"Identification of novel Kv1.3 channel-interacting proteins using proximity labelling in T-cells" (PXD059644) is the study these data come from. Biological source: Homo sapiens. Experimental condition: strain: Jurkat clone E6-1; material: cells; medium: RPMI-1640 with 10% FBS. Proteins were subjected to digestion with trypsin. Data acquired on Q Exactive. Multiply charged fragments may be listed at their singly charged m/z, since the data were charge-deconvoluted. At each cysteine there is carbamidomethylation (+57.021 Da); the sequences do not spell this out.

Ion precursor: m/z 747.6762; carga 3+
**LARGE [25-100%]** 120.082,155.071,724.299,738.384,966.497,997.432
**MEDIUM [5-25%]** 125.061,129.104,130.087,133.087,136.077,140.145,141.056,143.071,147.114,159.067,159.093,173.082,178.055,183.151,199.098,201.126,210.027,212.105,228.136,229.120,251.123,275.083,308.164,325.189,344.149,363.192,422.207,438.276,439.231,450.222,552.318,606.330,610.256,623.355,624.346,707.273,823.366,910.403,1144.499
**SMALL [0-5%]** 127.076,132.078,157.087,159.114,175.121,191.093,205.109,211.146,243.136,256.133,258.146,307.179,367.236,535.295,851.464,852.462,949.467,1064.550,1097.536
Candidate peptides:
#1 NPLNLADLDMFSSVNCSSEK - 0.99
Mods: only the fixed ones; Mass error: -1.0 ppm; Matched intensity: 66%; Measured neutral mass: 2240.007 Da; Stretches of unproven order: N1-P2, S18-E19
Explained peaks: 120.082 [immonium F] | 129.104 [y1-H2O] | 130.087 [y1-NH3] | 147.114 [y1] | 183.151 [internal-PL-CO] | 201.126 [internal-DL-CO] | 211.146 [internal-PL] | 212.105 [b2] | 228.136 [internal-LN] | 229.120 [internal-DL] | 258.146 [y2-H2O] | 275.083 [internal-NC] | 307.179 [b3-H2O] | 308.164 [b3-NH3] | 325.189 [b3] | 344.149 [internal-DLD] | 363.192 [y3] | 422.207 [b4-NH3] | 438.276 [internal-PLNL] | 439.231 [b4] | 450.222 [y4] | 535.295 [b5-NH3] | 552.318 [b5] | 606.330 [b6-NH3] | 610.256 [y5] | 623.355 [b6] | 707.273 [y6-NH3] | 724.299 [y6] | 738.384 [b7] | 823.366 [y7] | 851.464 [b8] | 852.462 [b8 13C] | 910.403 [y8] | 949.467 [b9-NH3] | 966.497 [b9] | 997.432 [y9] | 1097.536 [b10] | 1144.499 [y10]